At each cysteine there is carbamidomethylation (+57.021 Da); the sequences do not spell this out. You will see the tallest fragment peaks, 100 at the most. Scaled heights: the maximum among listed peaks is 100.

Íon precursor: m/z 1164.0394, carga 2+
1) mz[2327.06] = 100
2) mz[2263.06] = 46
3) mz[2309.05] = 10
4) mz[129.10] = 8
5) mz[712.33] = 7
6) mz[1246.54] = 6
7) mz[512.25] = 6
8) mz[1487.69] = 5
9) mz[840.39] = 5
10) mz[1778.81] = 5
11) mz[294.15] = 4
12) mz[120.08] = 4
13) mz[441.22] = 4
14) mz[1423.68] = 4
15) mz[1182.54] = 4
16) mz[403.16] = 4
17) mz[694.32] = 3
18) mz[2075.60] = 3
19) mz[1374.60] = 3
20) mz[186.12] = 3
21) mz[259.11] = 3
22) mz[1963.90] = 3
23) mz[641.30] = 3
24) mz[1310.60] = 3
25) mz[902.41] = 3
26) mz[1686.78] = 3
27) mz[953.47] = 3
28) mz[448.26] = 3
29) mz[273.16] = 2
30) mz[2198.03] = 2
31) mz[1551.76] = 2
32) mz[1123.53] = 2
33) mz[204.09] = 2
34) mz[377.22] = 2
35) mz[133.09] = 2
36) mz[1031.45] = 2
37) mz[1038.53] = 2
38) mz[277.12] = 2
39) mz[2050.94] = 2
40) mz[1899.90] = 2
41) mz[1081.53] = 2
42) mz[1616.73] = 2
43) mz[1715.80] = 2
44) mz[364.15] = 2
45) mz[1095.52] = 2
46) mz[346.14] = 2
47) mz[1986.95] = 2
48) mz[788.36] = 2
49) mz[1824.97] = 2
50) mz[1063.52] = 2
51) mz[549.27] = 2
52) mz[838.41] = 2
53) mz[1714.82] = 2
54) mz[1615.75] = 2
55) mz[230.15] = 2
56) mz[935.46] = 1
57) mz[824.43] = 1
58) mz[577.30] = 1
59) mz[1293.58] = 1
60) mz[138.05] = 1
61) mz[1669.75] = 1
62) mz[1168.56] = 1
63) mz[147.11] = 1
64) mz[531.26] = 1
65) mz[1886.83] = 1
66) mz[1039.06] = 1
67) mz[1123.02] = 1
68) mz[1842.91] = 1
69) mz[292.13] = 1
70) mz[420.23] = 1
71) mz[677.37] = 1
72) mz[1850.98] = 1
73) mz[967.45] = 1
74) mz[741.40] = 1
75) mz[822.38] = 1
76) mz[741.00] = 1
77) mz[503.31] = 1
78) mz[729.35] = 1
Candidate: (+42.01)-SFSGKYQLQSQENFEAFM(+15.99)K [very strong]
PTMs: acetylation on the N-terminus and oxidation on M18 | Molecular formula: C104H151N25O34S | Monoisotopic mass: 2326.0576 Da | Matched intensity: 70% | Bonds covered: 17 of 18 | Source protein: Fatty acid-binding protein, liver (FABP1, P07148) | Precursor neutral mass: 2326.064 Da
Assignments: 120.08 imm(F), 129.10 y1-H2O, 147.11 y1, 230.15 y2-CH4SO, 259.11 b2-H2O, 273.16 internal-SGK, 277.12 b2, 292.13 internal-FSG, 294.15 y2, 346.14 b3-H2O, 364.15 b3, 377.22 y3-CH4SO, 403.16 b4-H2O, 420.23 internal-KYQ, 441.22 y3, 448.26 y4-CH4SO, 512.25 y4, 531.26 b5-H2O, 549.27 b5, 577.30 y5-CH4SO, 641.30 y5, 694.32 b6-H2O, 712.33 b6, 788.36 y6, 822.38 b7-H2O, 838.41 y7-CH4SO, 840.39 b7, 902.41 y7, 935.46 b8-H2O, 953.47 b8, 967.45 y8-CH4SO, 1031.45 y8, 1063.52 b9-H2O, 1081.53 b9, 1168.56 b10, 1182.54 y10-CH4SO, 1246.54 y10, 1310.60 y11-CH4SO, 1374.60 y11, 1423.68 y12-CH4SO, 1487.69 y12, 1615.75 y13, 1669.75 b14-NH3, 1686.78 b14, 1778.81 y14, 1842.91 y15-CH4SO, 1986.95 y17-CH4SO, 2050.94 y17, 2198.03 y18, 2327.06 prec

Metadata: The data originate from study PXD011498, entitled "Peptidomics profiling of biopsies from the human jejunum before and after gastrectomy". Sample organism: Homo sapiens. Biopsies were homogenised in 6 M guanidine HCl, proteins were precipitated with 80% acetonitrile, and peptides were cleaned by HLB micro-elution SPE, then reduced and alkylated. Nano/normal-flow LC-MS/MS ran on a Q Exactive Plus with data-dependent acquisition; peptides were identified in Peaks. Sample details: material: jejunum biopsy tissue; extract: peptides, guanidine HCl homogenate, acetonitrile precipitation, HLB solid phase extraction, reduced and alkylated. Take into account that no protease digestion was applied to these peptides.